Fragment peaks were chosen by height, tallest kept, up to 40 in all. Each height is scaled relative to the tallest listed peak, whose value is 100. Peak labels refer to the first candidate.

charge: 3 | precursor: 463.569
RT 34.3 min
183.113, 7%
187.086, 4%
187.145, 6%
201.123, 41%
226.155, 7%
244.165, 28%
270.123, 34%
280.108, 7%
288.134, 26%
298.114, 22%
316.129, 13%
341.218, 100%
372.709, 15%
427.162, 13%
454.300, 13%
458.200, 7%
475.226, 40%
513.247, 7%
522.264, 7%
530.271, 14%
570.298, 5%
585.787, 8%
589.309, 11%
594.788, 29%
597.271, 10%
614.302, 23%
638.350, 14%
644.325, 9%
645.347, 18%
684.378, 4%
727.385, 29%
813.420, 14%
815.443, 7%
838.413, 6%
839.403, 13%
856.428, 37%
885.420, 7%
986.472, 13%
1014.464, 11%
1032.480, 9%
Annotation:
b2-H2O 183.113
b2 201.123
y6²⁺ 372.709
y4-NH3 458.200
y4 475.226
y8²⁺ 530.271
y9-H2O²⁺ 585.787
y9²⁺ 594.788
y5-NH3 614.302
y10²⁺ 644.325
y6-NH3 727.385
y7-NH3 856.428
Best candidate: TVEWELRGNER
Match probability: 99%
Runners-up: none
Elemental formula: C59H93N19O20
Calculated mass: 1387.6844 Da
Intensity explained: 38%
Bonds covered: 5 of 10
Precursor neutral mass: 1387.685 Da
Order not fixed by the main ion series: W4-E5, L6-R7, G8-R11

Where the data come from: This sample is of Leishmania mexicana MHOM/GT/2001/U1103 origin. Sample conditions: strain: MHOM/GT/2001/U1103 Cas9 T7; material: flagellar skeletons (axonemes) of promastigotes; genotype: parental (Cas9 T7); extract: detergent- and salt-insoluble flagellar skeleton fraction. Digest: trypsin. Mass spectrometer Q Exactive, fragmentation HCD.